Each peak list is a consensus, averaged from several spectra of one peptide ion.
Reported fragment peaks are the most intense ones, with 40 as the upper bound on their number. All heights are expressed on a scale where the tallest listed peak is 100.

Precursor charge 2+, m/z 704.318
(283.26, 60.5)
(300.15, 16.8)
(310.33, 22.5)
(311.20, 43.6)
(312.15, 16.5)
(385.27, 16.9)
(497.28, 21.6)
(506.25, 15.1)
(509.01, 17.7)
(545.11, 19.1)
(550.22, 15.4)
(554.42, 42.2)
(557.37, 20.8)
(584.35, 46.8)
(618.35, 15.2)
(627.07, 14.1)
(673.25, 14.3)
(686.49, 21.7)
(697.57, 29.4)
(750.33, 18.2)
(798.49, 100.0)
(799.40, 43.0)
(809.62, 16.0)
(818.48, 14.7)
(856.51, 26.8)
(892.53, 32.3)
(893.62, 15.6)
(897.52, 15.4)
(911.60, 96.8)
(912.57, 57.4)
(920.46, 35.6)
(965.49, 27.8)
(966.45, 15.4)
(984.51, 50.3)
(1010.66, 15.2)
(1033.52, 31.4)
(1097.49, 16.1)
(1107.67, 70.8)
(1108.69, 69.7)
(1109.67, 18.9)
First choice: FYLSM[Oxidation]EDALM[Oxidation]R (prob. 90%)
Modified residues: oxidation on M5 and oxidation on M10
Formula: C61H94N14O20S2
Monoisotopic mass: 1406.6210 Da
Bond coverage: 5 of 10
From protein: Protein translocase subunit SecA (secA, P10408)
What each peak is: {"a2": 283.26, "b2": 311.20, "y4": 506.25, "y6": 750.33, "y7": 897.52, "y8": 984.51, "y9": 1097.49}

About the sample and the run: The biological source of the sample is Escherichia coli. Fragmentation mode: HCD. Low-resolution MS/MS; allow 0.5 m/z on fragment masses.